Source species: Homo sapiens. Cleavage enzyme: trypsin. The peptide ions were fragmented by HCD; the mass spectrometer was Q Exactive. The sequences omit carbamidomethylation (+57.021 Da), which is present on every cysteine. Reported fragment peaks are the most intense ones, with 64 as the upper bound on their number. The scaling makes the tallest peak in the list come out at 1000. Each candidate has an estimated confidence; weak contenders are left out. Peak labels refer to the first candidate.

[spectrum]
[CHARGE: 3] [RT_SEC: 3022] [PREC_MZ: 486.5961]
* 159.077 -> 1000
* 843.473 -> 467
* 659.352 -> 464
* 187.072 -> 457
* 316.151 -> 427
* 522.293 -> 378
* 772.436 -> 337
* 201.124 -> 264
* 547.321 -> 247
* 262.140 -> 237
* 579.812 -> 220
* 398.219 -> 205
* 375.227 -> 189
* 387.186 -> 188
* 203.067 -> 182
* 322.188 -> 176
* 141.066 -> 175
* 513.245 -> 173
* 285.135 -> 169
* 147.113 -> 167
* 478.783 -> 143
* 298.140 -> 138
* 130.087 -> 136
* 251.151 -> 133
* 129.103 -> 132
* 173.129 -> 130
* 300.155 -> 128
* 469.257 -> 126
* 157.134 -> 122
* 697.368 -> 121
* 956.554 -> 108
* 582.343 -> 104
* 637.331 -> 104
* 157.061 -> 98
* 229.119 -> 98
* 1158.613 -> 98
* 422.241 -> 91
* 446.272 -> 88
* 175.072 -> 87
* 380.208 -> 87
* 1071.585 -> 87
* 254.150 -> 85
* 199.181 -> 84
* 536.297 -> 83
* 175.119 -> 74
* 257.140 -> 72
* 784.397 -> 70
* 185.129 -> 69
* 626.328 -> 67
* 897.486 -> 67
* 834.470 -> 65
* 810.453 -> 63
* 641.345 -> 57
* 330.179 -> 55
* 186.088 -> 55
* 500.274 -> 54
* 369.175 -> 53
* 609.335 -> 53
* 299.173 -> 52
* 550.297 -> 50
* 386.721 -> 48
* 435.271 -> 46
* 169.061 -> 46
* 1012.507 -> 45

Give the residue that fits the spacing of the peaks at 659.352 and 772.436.
Peak-to-peak difference 113.084; matches leucine or isoleucine (L/I), residue mass 113.084.

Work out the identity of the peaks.
ion	m/z
y1	147.113
y2	262.140
y3	375.227
y4	522.293
y5	659.352
y5++	330.179
y6	772.436
y6++	386.721
y7	843.473
y7++	422.241
y8	956.554
y8++	478.783
y9	1071.585
y9++	536.297
y10	1158.613
y10++	579.812
b2	187.072
b3	300.155
b4	387.186
y1-H2O	129.103
y1-NH3	130.087
b2-H2O	169.061
b4-H2O	369.175
a2	159.077
internal AL-CO	157.134
internal LS-CO	173.129
internal SD-CO	175.072
internal AL	185.129
internal LS	201.124
internal SD	203.067
internal DL	229.119
internal LH	251.151
internal HF-CO	257.140
internal HF	285.135
internal LSD-H2O	298.140
internal LSD	316.151
internal ALH	322.188
internal LHF	398.219
internal LALH	435.271
internal ALHF	469.257
internal HFLN(+0.98)	513.245

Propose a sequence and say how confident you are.
DALSDLALHFLN(+0.98)K [0.90]